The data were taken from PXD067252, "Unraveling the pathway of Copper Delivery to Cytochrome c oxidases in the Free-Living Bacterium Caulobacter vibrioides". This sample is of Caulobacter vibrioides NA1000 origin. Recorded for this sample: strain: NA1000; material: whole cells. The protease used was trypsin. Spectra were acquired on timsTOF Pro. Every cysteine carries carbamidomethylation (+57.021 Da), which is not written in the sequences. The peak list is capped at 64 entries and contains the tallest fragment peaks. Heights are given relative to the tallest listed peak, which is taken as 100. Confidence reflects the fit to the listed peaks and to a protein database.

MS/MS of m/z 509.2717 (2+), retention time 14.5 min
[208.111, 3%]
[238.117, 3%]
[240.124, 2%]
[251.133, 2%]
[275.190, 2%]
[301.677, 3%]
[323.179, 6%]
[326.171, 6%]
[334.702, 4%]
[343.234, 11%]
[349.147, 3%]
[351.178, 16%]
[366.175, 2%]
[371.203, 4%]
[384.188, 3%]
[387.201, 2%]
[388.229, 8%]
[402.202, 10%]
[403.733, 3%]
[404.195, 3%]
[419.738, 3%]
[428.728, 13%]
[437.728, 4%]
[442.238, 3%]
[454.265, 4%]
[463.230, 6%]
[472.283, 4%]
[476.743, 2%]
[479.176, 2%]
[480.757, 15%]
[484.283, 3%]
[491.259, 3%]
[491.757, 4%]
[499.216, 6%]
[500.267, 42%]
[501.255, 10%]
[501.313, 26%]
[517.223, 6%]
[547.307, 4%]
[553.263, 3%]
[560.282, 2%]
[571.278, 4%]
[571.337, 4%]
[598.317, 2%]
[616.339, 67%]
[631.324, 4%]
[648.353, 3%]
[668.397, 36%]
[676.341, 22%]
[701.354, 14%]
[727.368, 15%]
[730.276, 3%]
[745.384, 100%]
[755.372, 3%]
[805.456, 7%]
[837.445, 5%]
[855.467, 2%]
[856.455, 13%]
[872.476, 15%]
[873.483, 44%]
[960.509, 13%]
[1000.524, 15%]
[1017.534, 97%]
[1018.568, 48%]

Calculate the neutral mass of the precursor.
1016.529 Da [(m/z − 1.00728) × 2].

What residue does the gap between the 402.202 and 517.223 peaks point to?
Taking the difference yields 115.021, in agreement with aspartate (D), residue mass 115.027.

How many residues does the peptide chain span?
9 residues long.

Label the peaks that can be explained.
745.384 = y6 | 1017.534 = p | 616.339 = y5 | 873.483 = y7 | 500.267 = p-H2O++ | 501.313 = y4 | 727.368 = y6-H2O | 480.757 = y8++ | 856.455 = y7-NH3 | 428.728 = y7-NH3++ | 960.509 = y8 | 402.202 = b4 | 388.229 = y3 | 499.216 = b5-H2O | 517.223 = b5 | 371.203 = y3-NH3 | 384.188 = b4-H2O | 484.283 = y4-NH3 | 855.467 = y7-H2O

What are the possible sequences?
GSKEDLNVR
Confidence: firm
Apparently also in the isolation window: AAAHPVEPVK, 2+, precursor 509.79. Ions: 343.234 = y3 | 351.178 = b4 | 668.397 = y6 | 676.341 = b7 | 805.456 = y7